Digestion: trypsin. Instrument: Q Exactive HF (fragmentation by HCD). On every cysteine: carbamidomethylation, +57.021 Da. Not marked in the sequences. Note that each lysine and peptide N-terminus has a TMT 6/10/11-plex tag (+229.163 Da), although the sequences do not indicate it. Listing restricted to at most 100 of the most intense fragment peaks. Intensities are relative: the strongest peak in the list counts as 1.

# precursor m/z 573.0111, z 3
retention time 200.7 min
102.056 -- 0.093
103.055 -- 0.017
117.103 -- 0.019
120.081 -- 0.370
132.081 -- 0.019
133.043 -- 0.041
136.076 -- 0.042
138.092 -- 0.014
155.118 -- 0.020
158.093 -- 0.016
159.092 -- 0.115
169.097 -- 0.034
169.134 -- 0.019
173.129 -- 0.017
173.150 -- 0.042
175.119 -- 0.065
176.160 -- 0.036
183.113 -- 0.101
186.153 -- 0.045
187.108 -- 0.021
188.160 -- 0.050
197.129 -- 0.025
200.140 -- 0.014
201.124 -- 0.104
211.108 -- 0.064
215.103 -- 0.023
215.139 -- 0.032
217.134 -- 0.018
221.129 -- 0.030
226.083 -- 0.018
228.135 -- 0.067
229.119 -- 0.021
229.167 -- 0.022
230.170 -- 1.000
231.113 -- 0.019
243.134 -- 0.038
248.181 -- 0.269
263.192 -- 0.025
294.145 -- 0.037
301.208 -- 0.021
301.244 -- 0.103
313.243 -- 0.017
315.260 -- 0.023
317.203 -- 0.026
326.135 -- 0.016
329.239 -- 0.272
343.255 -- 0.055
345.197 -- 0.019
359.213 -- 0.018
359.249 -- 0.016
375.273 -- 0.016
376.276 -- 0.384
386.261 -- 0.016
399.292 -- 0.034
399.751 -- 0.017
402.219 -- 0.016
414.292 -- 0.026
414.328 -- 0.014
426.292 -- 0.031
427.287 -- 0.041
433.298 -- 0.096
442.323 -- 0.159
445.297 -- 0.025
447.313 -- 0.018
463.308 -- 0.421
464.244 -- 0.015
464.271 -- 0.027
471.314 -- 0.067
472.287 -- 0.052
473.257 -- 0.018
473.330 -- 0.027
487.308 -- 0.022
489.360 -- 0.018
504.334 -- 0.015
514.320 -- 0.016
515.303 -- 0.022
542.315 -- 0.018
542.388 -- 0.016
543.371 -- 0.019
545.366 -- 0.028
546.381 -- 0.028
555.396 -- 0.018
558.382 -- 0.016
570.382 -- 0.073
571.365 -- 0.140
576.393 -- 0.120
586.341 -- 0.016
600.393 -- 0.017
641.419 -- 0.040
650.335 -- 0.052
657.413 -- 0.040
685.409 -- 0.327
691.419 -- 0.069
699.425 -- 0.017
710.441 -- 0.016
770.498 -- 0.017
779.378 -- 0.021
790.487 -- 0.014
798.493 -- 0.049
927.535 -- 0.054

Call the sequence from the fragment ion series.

Taking the precursor at m/z 573.0111 with its charge of 3+, we get a neutral mass of 1716.011 Da.

y series | from C-terminus | start H2O + H+ (19.018):
y1 376.276: +357.258 = K(+229.16)
y2 463.308: +87.032 = S
y3 576.393: +113.085 = L/I
y4 691.419: +115.026 = D
y5 790.487: +99.068 = V
End of the y ladder to MH+: 926.53 = residues not identified by this step

b ladder, read from the N-terminal end, beginning with a proton (1.007):
b1 329.239: +328.232 = V with the terminal +229.16
b2 442.323: +113.084 = L/I
b3 571.365: +129.042 = E
b4 685.409: +114.044 = N
b5 798.493: +113.084 = L/I
b6 927.535: +129.042 = E

Result: VLENLEVDLSK, 1716.007 Da (calculated). The steps do not tell L from I, so the letters chosen there are not shown by the ladders.

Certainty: 0.99
Peak identities: 102.056: immonium E | 230.170: cleaved tag | 301.244: a(1) | 329.239: b(1) | 359.249: y(1)-NH3 | 376.276: y(1) | 414.328: a(2) | 442.323: b(2) | 445.297: y(2)-H2O | 463.308: y(2) | 543.371: a(3) | 558.382: y(3)-H2O | 571.365: b(3) | 576.393: y(3) | 657.413: a(4) | 685.409: b(4) | 691.419: y(4) | 770.498: a(5) | 790.487: y(5) | 798.493: b(5) | 927.535: b(6)